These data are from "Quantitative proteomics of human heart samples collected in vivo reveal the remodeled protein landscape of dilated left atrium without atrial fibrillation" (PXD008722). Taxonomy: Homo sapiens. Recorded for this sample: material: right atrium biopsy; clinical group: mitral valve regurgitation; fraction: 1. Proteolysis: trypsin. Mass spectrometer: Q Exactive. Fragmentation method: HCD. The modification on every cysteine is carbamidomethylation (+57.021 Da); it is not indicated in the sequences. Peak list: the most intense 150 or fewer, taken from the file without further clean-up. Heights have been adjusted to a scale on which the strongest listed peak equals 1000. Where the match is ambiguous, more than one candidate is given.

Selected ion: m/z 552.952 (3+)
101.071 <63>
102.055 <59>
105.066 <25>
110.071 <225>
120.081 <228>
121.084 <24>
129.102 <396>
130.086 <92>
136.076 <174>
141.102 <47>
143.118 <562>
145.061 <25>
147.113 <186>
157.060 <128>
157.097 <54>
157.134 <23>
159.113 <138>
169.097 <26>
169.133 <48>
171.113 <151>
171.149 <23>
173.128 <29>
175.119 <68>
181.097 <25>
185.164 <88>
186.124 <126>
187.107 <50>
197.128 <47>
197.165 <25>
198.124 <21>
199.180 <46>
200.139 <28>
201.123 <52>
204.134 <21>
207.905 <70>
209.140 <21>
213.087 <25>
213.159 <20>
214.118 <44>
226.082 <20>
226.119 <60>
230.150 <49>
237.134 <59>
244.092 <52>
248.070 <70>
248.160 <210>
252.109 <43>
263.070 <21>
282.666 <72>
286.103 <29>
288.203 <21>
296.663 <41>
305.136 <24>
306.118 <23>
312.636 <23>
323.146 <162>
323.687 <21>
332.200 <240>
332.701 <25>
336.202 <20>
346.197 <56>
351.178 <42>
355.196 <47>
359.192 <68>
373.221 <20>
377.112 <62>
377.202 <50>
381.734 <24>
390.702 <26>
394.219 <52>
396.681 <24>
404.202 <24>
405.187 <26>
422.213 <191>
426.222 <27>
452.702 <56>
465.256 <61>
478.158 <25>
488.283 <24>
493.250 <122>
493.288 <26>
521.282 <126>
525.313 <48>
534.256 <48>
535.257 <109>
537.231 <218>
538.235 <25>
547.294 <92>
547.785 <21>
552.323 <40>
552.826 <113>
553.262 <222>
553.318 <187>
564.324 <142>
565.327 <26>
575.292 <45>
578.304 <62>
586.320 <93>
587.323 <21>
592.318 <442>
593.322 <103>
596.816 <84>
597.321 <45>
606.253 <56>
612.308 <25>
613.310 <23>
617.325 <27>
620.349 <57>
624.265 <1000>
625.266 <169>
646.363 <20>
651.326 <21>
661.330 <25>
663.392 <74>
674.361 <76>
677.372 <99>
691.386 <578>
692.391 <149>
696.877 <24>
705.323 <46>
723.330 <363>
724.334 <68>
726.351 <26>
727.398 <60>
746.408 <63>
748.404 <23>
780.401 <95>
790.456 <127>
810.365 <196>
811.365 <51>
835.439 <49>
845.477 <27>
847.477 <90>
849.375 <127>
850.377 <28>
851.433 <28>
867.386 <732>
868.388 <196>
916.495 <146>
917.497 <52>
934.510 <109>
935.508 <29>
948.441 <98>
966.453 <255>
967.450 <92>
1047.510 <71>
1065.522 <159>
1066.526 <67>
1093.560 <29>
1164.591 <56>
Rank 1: GLANHVVVGSVSCETK 0.99
Formula: C69H117N21O24S; Matched intensity: 68%; Protein: Rho family-interacting cell polarization regulator 1 (RIPOR1, Q6ZS17); Measured neutral mass: 1655.834 Da; Stretches of unproven order: G1-L2, A3-N4
Matched peaks:
147.11,y1
248.16,y2
377.20,y3
537.23,y4
624.27,y5
312.64,y5^2
723.33,y6
810.37,y7
867.39,y8
966.45,y9
1065.52,y10
1164.59,y11
651.33,y12^2
171.11,b2
493.25,b5
592.32,b6
296.66,b6^2
691.39,b7
346.20,b7^2
790.46,b8
847.48,b9
934.51,b10
129.10,y1-H2O
130.09,y1-NH3
230.15,y2-H2O
359.19,y3-H2O
606.25,y5-H2O
705.32,y6-H2O
396.68,y7-H2O^2
849.38,y8-H2O
948.44,y9-H2O
1047.51,y10-H2O
575.29,b6-NH3
674.36,b7-NH3
916.50,b10-H2O
143.12,a2
465.26,a5
564.32,a6
663.39,a7
145.06,internal GS
157.10,internal VG
159.11,internal SV-CO
169.10,internal SV-H2O
187.11,internal SV
209.14,internal HV-CO
237.13,internal HV
248.07,internal SC
252.11,internal NH
323.15,internal ANH
336.20,internal HVV
351.18,internal NHV
377.11,internal SCE
422.21,internal ANHV
478.16,internal SCET
102.06,immonium E
110.07,immonium H
538.24,y4 iso1
565.33,a6 iso1
593.32,b6 iso1
625.27,y5 iso1
692.39,b7 iso1
724.33,y6 iso1
811.37,y7 iso1
850.38,y8-H2O iso1
868.39,y8 iso1
917.50,b10-H2O iso1
935.51,b10 iso1
967.45,y9 iso1
1066.53,y10 iso1